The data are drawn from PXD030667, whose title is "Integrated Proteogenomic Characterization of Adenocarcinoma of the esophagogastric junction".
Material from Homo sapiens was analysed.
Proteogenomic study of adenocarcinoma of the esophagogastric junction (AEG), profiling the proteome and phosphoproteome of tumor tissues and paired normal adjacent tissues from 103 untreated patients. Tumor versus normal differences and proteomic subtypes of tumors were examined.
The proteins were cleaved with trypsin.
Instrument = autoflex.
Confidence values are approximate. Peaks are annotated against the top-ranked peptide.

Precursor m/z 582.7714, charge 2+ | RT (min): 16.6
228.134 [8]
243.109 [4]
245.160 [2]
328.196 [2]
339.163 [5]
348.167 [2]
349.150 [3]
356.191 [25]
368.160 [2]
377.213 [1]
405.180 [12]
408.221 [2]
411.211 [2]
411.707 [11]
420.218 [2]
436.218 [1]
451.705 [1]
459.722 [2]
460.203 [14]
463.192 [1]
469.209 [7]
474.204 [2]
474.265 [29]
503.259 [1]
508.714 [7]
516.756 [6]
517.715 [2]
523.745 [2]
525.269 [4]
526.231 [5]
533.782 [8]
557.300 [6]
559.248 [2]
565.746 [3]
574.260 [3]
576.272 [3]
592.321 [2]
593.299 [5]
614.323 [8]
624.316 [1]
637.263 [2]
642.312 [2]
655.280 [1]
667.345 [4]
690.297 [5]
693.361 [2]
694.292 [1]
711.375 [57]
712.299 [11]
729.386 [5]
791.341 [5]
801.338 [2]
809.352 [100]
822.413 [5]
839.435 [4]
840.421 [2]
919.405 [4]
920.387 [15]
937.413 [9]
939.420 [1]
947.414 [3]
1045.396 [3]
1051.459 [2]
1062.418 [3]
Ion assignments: 377.213 is y3, 474.265 is y4, 655.280 is y5, 712.299 is y6, 809.352 is y7, 405.180 is y7^2+, 937.413 is y8, 469.209 is y8^2+, 1051.459 is y9, 526.231 is y9^2+, 228.134 is b2, 356.191 is b3, 557.300 is y5-H3PO4, 637.263 is y5-H2O, 614.323 is y6-H3PO4, 694.292 is y6-H2O, 711.375 is y7-H3PO4, 791.341 is y7-H2O, 839.435 is y8-H3PO4, 919.405 is y8-H2O, 920.387 is y8-NH3, 420.218 is y8-H3PO4^2+, 460.203 is y8-H2O^2+, 517.715 is y9-NH3^2+, 339.163 is b3-NH3, 436.218 is b4-NH3, 593.299 is b6-H3PO4, 328.196 is a3, 533.782 is parent-H3PO4^2+, 574.260 is parent-NH3^2+, 243.109 is internal NQ, 690.297 is internal PGT[Phospho]PTR
Interpretation: LNQPGT[Phospho]PTRT 99%
Modified residues: phosphorylation on T6; Elemental formula: C45H78N15O19P; Calculated monoisotopic mass: 1163.5336 Da; Precursor error: -4.6 ppm; Intensity explained: 80%; Bonds covered: 7 of 9; Protein: Dual specificity mitogen-activated protein kinase kinase 2 (MAP2K2, P36507); Position in protein: 389-398; Organism: Homo sapiens; Residues whose order the peaks leave open: T8-T10